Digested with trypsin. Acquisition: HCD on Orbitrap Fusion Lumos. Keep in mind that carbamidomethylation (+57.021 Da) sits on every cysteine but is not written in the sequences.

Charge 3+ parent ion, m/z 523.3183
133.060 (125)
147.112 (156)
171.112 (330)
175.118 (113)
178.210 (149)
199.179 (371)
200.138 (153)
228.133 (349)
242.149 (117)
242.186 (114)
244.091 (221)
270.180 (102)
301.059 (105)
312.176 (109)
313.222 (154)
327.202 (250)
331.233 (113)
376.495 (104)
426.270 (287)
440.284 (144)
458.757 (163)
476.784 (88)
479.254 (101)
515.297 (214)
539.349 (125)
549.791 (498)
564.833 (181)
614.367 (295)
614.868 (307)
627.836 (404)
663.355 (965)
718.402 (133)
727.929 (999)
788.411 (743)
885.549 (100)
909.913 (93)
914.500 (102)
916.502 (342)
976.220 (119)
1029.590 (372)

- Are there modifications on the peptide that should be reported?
  No, there is none to report.

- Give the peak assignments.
  y1 +K 147.112 | y3 +LA 331.233 | y8 788.411 | y9 +K 916.502 | y9++ 458.757 | y10 +L 1029.590 | y10++ 515.297 | y11++ +V 564.833 | y12++ +V 614.367 | y15++ +GAV 727.929 | b2 +IG 171.112 | b3 +A 242.149 | b5 +VV 440.284 | b6 +V 539.349 | y2-H2O 200.138 | y3-H2O 313.222 | int. GAV 228.133 | int. LK 242.186 | int. AVV 270.180 | int. GAVV 327.202 | y12++ M+1 614.868

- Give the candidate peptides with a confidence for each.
  IGAVVVLKGGDVELAK
ID confidence: 99%

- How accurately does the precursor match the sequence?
  The theoretical value, m/z 523.3188, yields a relative error of -0.9 ppm.

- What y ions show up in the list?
  y1, y3, y8, y9, y10, y11, y12 and y15.

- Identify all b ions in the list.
  b2, b3, b5 and b6.